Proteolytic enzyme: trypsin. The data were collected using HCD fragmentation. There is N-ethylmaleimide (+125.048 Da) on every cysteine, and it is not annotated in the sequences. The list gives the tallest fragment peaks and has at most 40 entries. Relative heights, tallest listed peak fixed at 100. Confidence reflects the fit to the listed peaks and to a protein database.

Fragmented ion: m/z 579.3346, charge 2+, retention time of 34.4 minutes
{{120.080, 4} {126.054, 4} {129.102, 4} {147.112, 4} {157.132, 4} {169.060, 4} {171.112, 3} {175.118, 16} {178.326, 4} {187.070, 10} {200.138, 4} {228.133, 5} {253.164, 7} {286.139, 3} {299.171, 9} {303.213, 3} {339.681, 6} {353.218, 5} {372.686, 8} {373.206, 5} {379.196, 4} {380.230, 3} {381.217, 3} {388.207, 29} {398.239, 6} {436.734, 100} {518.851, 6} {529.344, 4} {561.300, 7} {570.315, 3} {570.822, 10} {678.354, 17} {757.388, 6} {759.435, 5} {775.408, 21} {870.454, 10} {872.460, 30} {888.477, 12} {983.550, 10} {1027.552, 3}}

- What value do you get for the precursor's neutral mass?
  Result 1156.655 Da; calc: (m/z − 1.00728) × 2.

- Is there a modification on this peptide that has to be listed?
  No, nothing to report.

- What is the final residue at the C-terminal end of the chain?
  Arginine [R].

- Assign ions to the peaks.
  - 175.118: y(1)+ +R
- 529.344: y(4)+ +QLL
- 759.435: y(6)+ +TE
- 888.477: y(7)+ +E
- 757.388: b(6)+
- 379.196: b(6)++
- 870.454: b(7)+ +L
- 983.550: b(8)+ +L
- 1027.552: y(8)-NH3+
- 253.164: b(2)-NH3+
- 381.217: b(3)-H2O+
- 570.822: precursor-NH3++

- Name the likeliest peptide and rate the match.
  {"LRETEQLLR": "99%"}

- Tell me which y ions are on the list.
  y1, y4, y6 and y7.

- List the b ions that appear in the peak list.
  b6, b7 and b8.

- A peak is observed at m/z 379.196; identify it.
  The peak at m/z 379.196 is b(6)++: the first 6 residues (LRETEQ), charge 2+.

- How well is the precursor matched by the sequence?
  By calculation the m/z is 579.3355, which means an error of -1.5 ppm.